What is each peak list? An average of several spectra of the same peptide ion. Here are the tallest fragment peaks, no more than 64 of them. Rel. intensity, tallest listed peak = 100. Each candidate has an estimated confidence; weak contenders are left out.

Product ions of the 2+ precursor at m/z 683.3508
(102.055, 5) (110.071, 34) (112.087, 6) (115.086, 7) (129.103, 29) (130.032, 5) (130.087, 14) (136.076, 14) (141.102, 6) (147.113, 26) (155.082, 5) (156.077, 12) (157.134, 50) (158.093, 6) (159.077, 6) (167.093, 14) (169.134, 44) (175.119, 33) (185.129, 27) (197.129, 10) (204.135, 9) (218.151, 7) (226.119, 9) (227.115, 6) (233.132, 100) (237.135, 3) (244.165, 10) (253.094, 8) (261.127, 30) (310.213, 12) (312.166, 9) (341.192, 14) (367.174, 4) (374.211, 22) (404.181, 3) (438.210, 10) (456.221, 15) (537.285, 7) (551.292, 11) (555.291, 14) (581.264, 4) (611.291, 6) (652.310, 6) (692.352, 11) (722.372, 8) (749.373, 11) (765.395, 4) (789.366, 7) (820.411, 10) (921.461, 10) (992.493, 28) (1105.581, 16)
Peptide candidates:
- M[Oxidation]IIATAGHVDHGK: 99%
Modifications: oxidation on M1
Monoisotopic mass: 1364.6871 Da
Share of listed intensity explained: 67%
Protein match: Selenocysteine-specific elongation factor (selB, P14081)
Order taken from the database: M1-I2
Peak assignments:
110.071 → imm H
129.103 → y1-H2O
130.087 → y1-NH3
147.113 → y1
157.134 → IA-CO internal
185.129 → IA internal
197.129 → b2-CH4SO
204.135 → y2
233.132 → a2
237.135 → HV internal
253.094 → DH internal
261.127 → b2
310.213 → b3-CH4SO
341.192 → y3
367.174 → TAGH internal
374.211 → b3
438.210 → y4-H2O
456.221 → y4
537.285 → y5-H2O
555.291 → y5
692.352 → y6
749.373 → y7
820.411 → y8
921.461 → y9
992.493 → y10
1105.581 → y11

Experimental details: The origin of the sample is Escherichia coli. For these spectra the fragmentation method was HCD.